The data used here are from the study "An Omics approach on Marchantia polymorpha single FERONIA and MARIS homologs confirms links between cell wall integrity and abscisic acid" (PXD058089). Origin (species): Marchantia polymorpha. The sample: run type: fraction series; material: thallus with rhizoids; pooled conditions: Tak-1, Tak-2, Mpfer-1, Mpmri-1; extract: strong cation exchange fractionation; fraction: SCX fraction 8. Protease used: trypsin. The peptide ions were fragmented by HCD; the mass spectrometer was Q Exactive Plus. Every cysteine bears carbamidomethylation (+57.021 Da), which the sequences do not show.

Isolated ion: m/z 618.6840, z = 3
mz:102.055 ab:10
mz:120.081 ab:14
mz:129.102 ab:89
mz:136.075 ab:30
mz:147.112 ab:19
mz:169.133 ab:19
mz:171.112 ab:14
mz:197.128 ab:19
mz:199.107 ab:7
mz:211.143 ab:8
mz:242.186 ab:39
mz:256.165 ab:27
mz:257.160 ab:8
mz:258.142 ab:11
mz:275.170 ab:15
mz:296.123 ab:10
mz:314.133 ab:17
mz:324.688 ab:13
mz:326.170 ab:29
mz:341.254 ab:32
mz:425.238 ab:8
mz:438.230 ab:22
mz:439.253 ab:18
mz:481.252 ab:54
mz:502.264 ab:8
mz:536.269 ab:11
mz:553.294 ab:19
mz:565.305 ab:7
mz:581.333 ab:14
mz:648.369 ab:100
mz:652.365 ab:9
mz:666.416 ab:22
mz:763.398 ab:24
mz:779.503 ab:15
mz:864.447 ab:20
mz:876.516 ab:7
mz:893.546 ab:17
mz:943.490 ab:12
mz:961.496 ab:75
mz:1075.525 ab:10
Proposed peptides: {"IKVPVELNPTDPLYQK": "99%"}
Calculated mass: 1853.0299 Da
Intensity explained: 91%
Bonds covered: 12 of 15
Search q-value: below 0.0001
From protein: protein-histidine N-methyltransferase (Mp_7g19620, A0AAF6C1H8)
Position in protein: 367-382
Species: Marchantia polymorpha
Measured neutral mass: 1853.030 Da
Assignments: immonium E = 102.055, y1-H2O+ = 129.102, immonium Y = 136.075, y1+ = 147.112, internal VP-CO = 169.133, internal PT-CO = 171.112, internal VP = 197.128, internal PT = 199.107, b4-NH3++ = 211.143, b2+ = 242.186, y2-H2O+ = 257.160, y2-NH3+ = 258.142, y2+ = 275.170, internal PTD-H2O = 296.123, internal PTD = 314.133, y5++ = 324.688, internal PVE = 326.170, b3+ = 341.254, internal VPVE = 425.238, y3+ = 438.230, internal PVEL = 439.253, y8++ = 481.252, internal PLYQ = 502.264, internal PVELN = 553.294, y5+ = 648.369, b12++ = 652.365, b6+ = 666.416, y6+ = 763.398, b7+ = 779.503, y7+ = 864.447, b8-NH3+ = 876.516, b8+ = 893.546, y8-H2O+ = 943.490, y8+ = 961.496